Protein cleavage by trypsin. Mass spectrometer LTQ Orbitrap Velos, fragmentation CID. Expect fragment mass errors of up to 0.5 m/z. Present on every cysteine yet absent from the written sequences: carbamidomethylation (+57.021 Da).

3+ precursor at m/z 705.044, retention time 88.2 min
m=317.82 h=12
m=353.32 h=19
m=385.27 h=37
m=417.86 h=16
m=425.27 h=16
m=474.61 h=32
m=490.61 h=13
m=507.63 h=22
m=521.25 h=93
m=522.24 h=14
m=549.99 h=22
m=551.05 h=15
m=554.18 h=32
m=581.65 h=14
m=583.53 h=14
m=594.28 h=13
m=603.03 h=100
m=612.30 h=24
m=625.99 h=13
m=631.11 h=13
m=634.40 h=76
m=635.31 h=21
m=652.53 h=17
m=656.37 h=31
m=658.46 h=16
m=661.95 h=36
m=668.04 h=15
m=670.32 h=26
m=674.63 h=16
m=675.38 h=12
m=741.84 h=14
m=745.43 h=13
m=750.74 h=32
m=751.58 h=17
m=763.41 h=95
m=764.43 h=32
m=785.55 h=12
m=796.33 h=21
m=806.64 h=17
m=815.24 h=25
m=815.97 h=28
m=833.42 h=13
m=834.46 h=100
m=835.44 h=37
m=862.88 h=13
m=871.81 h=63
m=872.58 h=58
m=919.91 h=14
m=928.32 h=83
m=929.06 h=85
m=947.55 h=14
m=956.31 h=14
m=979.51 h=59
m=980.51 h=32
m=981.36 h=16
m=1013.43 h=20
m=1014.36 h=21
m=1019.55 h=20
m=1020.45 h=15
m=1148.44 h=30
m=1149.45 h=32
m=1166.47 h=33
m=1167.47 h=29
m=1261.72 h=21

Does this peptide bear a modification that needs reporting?
Yep: a heavy SILAC label on R6, a heavy SILAC label on K14 and a heavy SILAC label on R17.

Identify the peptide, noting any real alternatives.
EQLLER[+10.0083]EEEIAELK[+8.0142]AER[+10.0083]
Estimated confidence: confident, 99%

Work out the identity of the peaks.
y7 at 834.46 | y6 at 763.41 | y4 at 521.25 | y15++ at 928.32 | y5 at 634.40 | y14++ at 871.81 | y3 at 385.27 | y7 iso1 at 835.44 | b9 at 1166.47 | y12++ at 750.74 | y8++ at 474.61 | y6 iso1 at 764.43 | b9 iso1 at 1167.47 | y5 iso1 at 635.31 | y7++ at 417.86 | y11++ at 668.04 | y8 at 947.55 | y4 iso1 at 522.24 | y14+++ at 581.65 | y6-H2O at 745.43 | y5++ at 317.82

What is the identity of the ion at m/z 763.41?
m/z 763.41: y6, the last 6 residues (ELKAER), charge 1+.